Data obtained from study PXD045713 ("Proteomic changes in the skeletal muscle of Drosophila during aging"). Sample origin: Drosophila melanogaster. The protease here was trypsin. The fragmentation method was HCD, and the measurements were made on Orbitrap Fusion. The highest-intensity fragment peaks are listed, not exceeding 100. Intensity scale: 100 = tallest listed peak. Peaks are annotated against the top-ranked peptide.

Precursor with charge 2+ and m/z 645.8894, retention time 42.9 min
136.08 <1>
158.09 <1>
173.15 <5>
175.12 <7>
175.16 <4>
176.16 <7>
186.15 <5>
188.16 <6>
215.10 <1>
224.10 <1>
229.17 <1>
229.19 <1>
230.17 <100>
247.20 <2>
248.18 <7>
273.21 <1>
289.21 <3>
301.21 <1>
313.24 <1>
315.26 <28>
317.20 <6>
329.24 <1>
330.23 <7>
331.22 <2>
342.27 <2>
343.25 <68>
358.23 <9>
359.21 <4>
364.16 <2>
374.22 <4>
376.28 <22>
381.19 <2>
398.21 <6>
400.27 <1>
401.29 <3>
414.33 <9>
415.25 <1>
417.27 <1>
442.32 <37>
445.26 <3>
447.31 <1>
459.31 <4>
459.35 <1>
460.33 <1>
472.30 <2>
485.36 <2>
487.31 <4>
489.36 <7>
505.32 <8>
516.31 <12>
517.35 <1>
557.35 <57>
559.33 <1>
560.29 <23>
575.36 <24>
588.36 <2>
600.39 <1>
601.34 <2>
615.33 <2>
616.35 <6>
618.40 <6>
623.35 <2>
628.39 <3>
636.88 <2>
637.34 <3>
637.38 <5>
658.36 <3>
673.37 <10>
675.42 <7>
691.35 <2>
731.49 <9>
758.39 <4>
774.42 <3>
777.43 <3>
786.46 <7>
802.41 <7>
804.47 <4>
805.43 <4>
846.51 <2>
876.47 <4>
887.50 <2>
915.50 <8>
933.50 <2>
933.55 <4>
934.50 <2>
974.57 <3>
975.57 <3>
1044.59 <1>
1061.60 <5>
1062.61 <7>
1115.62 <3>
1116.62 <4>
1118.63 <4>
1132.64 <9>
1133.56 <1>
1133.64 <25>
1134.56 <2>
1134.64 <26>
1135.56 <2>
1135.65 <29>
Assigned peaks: 376.28 -> y1 +K[TMT6plex] | 505.32 -> y2 +E | 618.40 -> y3 +L | 731.49 -> y4 +L | 846.51 -> y5 +D | 358.23 -> b1 +[TMT6plex]-Q | 445.26 -> b2 +S | 560.29 -> b3 +D | 673.37 -> b4 +L | 786.46 -> b5 +L | 915.50 -> b6 +E | 487.31 -> y2-H2O | 600.39 -> y3-H2O | 415.25 -> y5-NH3++ | 330.23 -> a1 | 417.27 -> a2 | 887.50 -> a6 | 636.88 -> precursor-H2O++ | 230.17 -> whole tag
Candidate sequences:
* [TMT6plex]-QSDLLEK[TMT6plex]: very strong
PTMs: a TMT 6/10/11-plex tag on the N-terminus and a TMT 6/10/11-plex tag on K7
Calculated mass: 1289.7597 Da
Matched intensity: 29%
Cleavages seen: 6 of 6
Organism: Drosophila melanogaster
Observed mass: 1289.764 Da
Order not shown by the fragments: none